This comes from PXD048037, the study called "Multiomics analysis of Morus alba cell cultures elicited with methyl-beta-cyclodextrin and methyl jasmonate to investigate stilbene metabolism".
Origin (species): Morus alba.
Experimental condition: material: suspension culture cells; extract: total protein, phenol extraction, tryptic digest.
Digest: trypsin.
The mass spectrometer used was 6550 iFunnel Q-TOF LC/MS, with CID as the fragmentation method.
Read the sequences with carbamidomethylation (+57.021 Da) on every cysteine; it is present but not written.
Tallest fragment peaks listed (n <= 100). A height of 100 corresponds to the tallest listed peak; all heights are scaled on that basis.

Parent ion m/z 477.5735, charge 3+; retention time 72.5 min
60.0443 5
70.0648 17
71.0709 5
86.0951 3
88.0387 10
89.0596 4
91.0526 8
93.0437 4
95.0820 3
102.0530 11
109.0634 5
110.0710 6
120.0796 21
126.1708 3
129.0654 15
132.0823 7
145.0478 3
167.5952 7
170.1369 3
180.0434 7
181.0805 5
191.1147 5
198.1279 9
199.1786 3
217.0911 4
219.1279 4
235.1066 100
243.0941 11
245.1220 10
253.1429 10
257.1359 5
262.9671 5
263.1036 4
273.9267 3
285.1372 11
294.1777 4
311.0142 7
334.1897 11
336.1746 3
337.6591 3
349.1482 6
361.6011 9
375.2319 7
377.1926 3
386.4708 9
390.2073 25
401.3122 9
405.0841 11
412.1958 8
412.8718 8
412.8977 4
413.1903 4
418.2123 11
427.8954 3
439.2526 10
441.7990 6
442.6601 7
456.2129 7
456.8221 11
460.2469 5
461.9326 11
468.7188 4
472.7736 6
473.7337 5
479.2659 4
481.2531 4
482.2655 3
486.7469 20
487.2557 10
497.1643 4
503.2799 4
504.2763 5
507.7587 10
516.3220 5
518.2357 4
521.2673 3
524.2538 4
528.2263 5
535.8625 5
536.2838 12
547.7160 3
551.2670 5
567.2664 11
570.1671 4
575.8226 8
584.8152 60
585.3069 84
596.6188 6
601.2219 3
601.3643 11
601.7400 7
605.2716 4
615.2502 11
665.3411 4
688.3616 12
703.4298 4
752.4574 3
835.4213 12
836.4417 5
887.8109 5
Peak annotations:
m/z 60.0443: immonium S
m/z 70.0648: immonium P
m/z 86.0951: immonium L/I
m/z 88.0387: a1
m/z 110.0710: immonium H
m/z 120.0796: immonium F
m/z 235.1066: a2
m/z 245.1220: y2-NH3
m/z 263.1036: b2
m/z 336.1746: y6-NH3++
m/z 375.2319: y3
m/z 390.2073: y10+++
m/z 418.2123: y7++
m/z 481.2531: internal-FPVH
m/z 486.7469: y8++
m/z 487.2557: y4-NH3
m/z 504.2763: y4
m/z 536.2838: y9++
m/z 584.8152: y10++
m/z 665.3411: internal-PVHFPS
m/z 688.3616: y6
m/z 835.4213: y7
Possible identities:
#1 DFPVHFPSELSR, probability 0.99
Formula: C66H95N17O19 | Monoisotopic mass: 1429.6990 Da | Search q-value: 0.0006 | Observed mass: 1429.699 Da